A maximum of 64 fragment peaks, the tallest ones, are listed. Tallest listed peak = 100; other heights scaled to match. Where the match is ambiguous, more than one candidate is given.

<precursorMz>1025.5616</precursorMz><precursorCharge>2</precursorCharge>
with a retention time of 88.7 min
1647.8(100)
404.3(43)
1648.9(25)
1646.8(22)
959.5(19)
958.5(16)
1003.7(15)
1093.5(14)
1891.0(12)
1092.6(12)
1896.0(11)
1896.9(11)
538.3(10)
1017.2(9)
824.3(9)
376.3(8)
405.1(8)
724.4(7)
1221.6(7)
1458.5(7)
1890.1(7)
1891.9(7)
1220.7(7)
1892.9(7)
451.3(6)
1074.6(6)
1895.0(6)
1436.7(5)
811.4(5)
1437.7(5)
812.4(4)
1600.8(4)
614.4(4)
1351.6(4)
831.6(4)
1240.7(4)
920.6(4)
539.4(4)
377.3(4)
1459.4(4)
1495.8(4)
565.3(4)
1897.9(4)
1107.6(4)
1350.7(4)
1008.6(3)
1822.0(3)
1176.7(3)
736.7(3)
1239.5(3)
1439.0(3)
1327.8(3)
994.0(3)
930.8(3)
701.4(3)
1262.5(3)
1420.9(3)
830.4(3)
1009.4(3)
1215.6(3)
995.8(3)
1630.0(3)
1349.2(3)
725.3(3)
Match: (tmtpro)-VPLSEFDFSWSK(tmtpro)
Match confidence: 0.99
Mods: a TMTpro tag on the N-terminus and a TMTpro tag on K12
Elemental formula: C85[13C]14H146N16[15N]4O26
Calculated mass: 2049.1068 Da
Mass error: +0.9 ppm
Matched intensity: 40%
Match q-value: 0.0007
Fragment matches:
1647.8(100) ?
404.3(43) b1
1648.9(25) ?
1646.8(22) y11
959.5(19) b6-H2O
958.5(16) y5
1003.7(15) ?
1093.5(14) ?
1891.0(12) ?
1092.6(12) b7
1896.0(11) ?
1896.9(11) ?
538.3(10) y2
1017.2(9) ?
824.3(9) y11^2
376.3(8) a1
405.1(8) b1 isotope
724.4(7) y3
1221.6(7) b8-H2O
1458.5(7) ?
1890.1(7) ?
1891.9(7) ?
1220.7(7) y7
1892.9(7) ?
451.3(6) y1
1074.6(6) b7-H2O
1895.0(6) ?
1436.7(5) y9
811.4(5) y4
1437.7(5) y9 isotope
812.4(4) ?
1600.8(4) ?
614.4(4) b3
1351.6(4) ?
831.6(4) ?
1240.7(4) ?
920.6(4) ?
539.4(4) y2 isotope
377.3(4) ?
1459.4(4) ?
1495.8(4) ?
565.3(4) ?
1897.9(4) ?
1107.6(4) ?
1350.7(4) ?
1008.6(3) ?
1822.0(3) ?
1176.7(3) ?
736.7(3) ?
1239.5(3) b8
1439.0(3) ?
1327.8(3) ?
994.0(3) ?
930.8(3) ?
701.4(3) b4
1262.5(3) ?
1420.9(3) ?
830.4(3) b5
1009.4(3) ?
1215.6(3) ?
995.8(3) ?
1630.0(3) ?
1349.2(3) ?
725.3(3) y3 isotope

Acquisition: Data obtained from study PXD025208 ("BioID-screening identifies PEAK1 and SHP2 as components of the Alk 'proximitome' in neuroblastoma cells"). Sample from Homo sapiens. The sample: strain: neuroblastoma cell line expressing inducible ALK-BirA*; material: cells; extract: streptavidin pull-down of biotinylated proteins. Cleaved with trypsin. Instrument used: Orbitrap Fusion Lumos. Fragmentation used: CID. Fragments were measured at unit resolution, so match them within 0.5 m/z.